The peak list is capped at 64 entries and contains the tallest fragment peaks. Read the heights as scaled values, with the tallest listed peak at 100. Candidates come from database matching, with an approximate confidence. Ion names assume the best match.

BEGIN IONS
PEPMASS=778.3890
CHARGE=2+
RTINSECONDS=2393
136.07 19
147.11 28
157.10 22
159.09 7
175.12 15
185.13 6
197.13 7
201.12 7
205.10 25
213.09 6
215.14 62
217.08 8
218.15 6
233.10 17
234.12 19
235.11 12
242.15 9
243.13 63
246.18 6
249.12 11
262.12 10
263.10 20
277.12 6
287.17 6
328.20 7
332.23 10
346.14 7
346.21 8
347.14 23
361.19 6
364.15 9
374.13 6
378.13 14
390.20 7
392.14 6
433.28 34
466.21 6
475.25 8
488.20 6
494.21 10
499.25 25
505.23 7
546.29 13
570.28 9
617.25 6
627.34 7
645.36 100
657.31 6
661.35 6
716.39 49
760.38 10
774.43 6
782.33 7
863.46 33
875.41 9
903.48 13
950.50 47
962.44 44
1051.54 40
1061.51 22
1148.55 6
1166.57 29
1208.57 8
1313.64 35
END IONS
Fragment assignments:
mz,ion
645.36,y6
243.13,b2
215.14,a2
716.39,y7
950.50,y9
1051.54,y10
1313.64,y12
433.28,y4
863.46,y8
1166.57,y11
147.11,y1
499.25,internal-PN[+0.9840]TGK
263.10,internal-FD
235.11,internal-SF
249.12,internal-EF-CO
332.23,y3
364.15,internal-FDT
217.08,internal-DT
390.20,b3
627.34,y6-H2O
505.23,b4
346.14,internal-FDT-H2O
277.12,internal-EF
287.17,internal-TGK
392.14,internal-EFD
213.09,internal-PN[+0.9840]
374.13,internal-EFD-H2O
1148.55,y11-H2O
Shortlist: {"LEFDTSFAPN[+0.9840]TGKK": 0.98}
Molecular formula: C70H106N16O24
Calculated mass: 1554.7566 Da
Mass error: +4.4 ppm
Bonds covered: 10 of 13
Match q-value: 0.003
Measured neutral mass: 1554.763 Da

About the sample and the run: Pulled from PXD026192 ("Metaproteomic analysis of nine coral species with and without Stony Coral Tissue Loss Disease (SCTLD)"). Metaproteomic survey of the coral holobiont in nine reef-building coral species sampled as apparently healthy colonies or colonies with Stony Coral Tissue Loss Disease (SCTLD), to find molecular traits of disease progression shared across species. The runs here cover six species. Sample conditions: organism: Meandrina meandrites; material: coral nubbin (tissue with skeleton). Digestion enzyme: trypsin. Acquisition instrument: Orbitrap Fusion Lumos.